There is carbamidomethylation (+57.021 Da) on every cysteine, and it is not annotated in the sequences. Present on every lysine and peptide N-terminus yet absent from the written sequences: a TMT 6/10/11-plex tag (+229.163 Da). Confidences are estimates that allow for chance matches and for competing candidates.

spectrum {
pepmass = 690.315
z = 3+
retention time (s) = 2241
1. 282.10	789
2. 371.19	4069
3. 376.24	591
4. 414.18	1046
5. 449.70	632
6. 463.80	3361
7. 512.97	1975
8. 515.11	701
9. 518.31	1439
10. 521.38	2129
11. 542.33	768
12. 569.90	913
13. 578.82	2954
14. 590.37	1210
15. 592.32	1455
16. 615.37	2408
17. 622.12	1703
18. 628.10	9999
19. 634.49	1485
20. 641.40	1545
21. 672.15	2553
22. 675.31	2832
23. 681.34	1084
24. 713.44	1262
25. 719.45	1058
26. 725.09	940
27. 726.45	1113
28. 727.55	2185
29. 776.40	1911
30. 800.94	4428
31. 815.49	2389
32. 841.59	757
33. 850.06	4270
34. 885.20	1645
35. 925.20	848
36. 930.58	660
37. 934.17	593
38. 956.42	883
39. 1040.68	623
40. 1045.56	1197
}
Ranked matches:
1. SSAS(ph)APDVDDPEAFPALA [35%]
2. S(ph)SASAPDVDDPEAFPALA [30%]
3. SS(ph)ASAPDVDDPEAFPALA [25%]
Assigned peaks (first sequence):
y4 371.19
y5 518.31
y8 815.49
y9 930.58
y10 1045.56
b5 713.44
b8²⁺ 512.97
b10²⁺ 628.10
b13²⁺ 776.40
b14²⁺ 850.06
b16²⁺ 934.17
b5-H3PO4 615.37
b9-H3PO4²⁺ 521.38
b10-H3PO4²⁺ 578.82
b13-H3PO4²⁺ 727.55
b14-H3PO4²⁺ 800.94
b16-H3PO4²⁺ 885.20
b16-H2O²⁺ 925.20
a2 376.24

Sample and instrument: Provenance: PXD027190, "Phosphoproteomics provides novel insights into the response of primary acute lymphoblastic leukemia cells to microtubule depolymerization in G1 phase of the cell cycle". Organism of origin: Homo sapiens. Sample conditions: strain: ALL-5 primary acute lymphoblastic leukemia cells; material: cells (G1 phase, elutriated); health: acute lymphoblastic leukemia; medium: Iscove's Modified Dulbecco's Medium with supplements; extract: phosphopeptide enriched (TiO2 and Fe-NTA). The proteins underwent trypsin digestion. Tandem mass spectra were obtained on Orbitrap Fusion Lumos. Fragments were measured at unit resolution, so match them within 0.5 m/z.